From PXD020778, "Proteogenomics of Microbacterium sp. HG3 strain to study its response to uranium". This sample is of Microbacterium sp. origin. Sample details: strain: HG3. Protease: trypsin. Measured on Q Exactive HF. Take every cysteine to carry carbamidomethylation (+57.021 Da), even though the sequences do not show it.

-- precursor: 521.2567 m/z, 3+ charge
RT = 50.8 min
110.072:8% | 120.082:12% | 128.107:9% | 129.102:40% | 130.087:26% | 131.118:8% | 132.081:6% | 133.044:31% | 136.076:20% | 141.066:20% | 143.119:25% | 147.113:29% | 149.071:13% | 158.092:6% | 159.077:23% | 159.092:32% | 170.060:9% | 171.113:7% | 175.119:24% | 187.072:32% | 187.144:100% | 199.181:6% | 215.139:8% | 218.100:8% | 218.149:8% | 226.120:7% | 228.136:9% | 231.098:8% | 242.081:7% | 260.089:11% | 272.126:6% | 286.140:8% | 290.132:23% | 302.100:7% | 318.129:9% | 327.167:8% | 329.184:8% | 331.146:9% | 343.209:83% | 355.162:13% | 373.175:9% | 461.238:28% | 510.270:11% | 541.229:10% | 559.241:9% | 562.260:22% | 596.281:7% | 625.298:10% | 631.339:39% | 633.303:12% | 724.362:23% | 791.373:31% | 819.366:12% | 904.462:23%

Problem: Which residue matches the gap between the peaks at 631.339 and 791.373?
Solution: The gap comes to 160.034. The residue that fits is cysteine (C) with carbamidomethylation, residue mass 160.031.

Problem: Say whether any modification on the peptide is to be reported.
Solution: None.

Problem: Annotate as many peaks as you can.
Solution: 147.11 -> y1, 218.15 -> y2, 461.24 -> y4, 631.34 -> y6, 791.37 -> y7, 904.46 -> y8, 187.07 -> b2, 559.24 -> b6, 129.10 -> y1-H2O, 130.09 -> y1-NH3, 329.18 -> y3-NH3, 541.23 -> b6-H2O, 159.08 -> a2, 286.14 -> internal-GID, 302.10 -> internal-DEG, 331.15 -> internal-ICG, 373.18 -> internal-EGSV, 133.04 -> imm(C(cam))

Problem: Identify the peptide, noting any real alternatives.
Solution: ADEGSVVICGIDQAK
Confidence in the match: 0.99

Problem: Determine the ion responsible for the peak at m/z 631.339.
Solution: What appears at m/z 631.339 is y6, namely the last 6 residues (GIDQAK), charge 1+.

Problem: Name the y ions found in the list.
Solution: y1, y2, y4, y6, y7 and y8.

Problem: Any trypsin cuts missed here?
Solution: No site was missed.

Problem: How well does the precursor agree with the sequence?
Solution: The mass error is +1.9 ppm, as the calculated m/z is 521.2557.